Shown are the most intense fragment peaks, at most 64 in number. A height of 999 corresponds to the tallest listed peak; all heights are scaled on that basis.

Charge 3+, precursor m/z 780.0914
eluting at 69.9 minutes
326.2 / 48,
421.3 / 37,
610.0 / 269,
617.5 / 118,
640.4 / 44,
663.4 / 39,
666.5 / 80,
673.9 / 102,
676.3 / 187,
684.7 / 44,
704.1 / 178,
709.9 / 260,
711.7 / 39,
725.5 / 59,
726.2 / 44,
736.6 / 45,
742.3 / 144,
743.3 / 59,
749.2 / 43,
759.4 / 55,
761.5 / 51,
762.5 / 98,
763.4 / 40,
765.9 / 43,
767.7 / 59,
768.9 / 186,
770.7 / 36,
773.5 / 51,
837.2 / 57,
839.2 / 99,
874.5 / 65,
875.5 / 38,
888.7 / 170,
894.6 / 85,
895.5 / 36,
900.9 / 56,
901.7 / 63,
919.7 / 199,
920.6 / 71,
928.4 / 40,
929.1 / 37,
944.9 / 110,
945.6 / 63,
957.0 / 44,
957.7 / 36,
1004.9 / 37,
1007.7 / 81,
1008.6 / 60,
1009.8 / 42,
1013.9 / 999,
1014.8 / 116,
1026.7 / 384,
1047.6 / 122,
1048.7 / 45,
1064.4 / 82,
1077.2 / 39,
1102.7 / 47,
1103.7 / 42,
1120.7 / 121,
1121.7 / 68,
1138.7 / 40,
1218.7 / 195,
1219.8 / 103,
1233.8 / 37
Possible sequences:
  NPTPQQIDILPLDIYINDKK (confidence 0.99)
PTMs: none; Intensity explained: 42%; Backbone bonds with an ion: 8 of 19; Residues the ladder does not order: P4-Q6, I7-D8, P11-Y15, I16-K20
Labelled peaks:
- 617.5: y5
- 1218.7: y10
- 837.2: y14^2
- 1013.9: y17^2
- 676.3: y17^3
- 1064.4: y18^2
- 709.9: y18^3
- 742.3: y19^3
- 894.6: b8
- 1007.7: b9
- 1120.7: b10
- 761.5: b7-18
- 1102.7: b10-18
- 762.5: b7-17 or y6-18
- 895.5: b8 isotope
- 1219.8: y10 isotope

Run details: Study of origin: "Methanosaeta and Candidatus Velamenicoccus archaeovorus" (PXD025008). The proteins were cleaved with trypsin. For these measurements the instrument was LTQ Orbitrap Velos and fragmentation was done by CID. Fragment m/z values are accurate only to about 0.5.